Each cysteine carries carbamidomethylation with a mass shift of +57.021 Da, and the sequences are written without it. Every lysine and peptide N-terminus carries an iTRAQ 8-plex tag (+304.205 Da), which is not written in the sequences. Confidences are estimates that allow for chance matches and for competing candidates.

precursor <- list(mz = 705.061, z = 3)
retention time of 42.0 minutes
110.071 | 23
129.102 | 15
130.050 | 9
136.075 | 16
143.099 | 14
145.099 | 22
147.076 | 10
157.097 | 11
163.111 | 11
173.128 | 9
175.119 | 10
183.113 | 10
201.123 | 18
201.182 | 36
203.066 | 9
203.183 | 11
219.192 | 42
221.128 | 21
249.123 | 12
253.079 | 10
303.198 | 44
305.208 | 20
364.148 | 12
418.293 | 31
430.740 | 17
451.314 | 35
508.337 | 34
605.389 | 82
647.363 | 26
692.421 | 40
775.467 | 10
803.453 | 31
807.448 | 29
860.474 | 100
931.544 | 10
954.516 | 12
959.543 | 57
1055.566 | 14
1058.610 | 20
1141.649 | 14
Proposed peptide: INDGVGVVTFDSPGK
Posterior probability: 0.99
Modifications: only the fixed ones | Molecular formula: C80[13C]14H153N23[15N]2O29 | Intensity explained: 75% | Cleavages seen: 12 of 14 | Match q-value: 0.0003 | Neutral mass: 2112.161 Da
Annotation:
129.102  int. GV-CO
157.097  int. GV
173.128  int. VT-CO
183.113  int. VT-H2O
201.123  int. VT
203.066  int. DS
221.128  int. TF-CO
249.123  int. TF
303.198  y3^2+
305.208  intact tag
364.148  int. TFD
418.293  b1
451.314  y1
508.337  y2
605.389  y3
647.363  b3
692.421  y4
803.453  b5
807.448  y5
860.474  b6
931.544  a7
954.516  y6
959.543  b7
1055.566  y7
1058.610  b8
1141.649  b9-H2O

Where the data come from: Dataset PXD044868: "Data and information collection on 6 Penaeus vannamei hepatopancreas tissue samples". Source organism: Penaeus vannamei. Shrimp (Penaeus vannamei) were injected with dsRNA against interferon regulatory factor (PvIRF) or control EGFP dsRNA, then infected with white spot syndrome virus 12 h later. Hepatopancreas was collected 12 h after infection, pooled into three subgroups per group, and profiled by iTRAQ quantitative proteomics. Sample conditions: material: hepatopancreas; treatment: white spot syndrome virus infection; time: 12 h post infection. Protease: trypsin. Spectra from Q Exactive HF.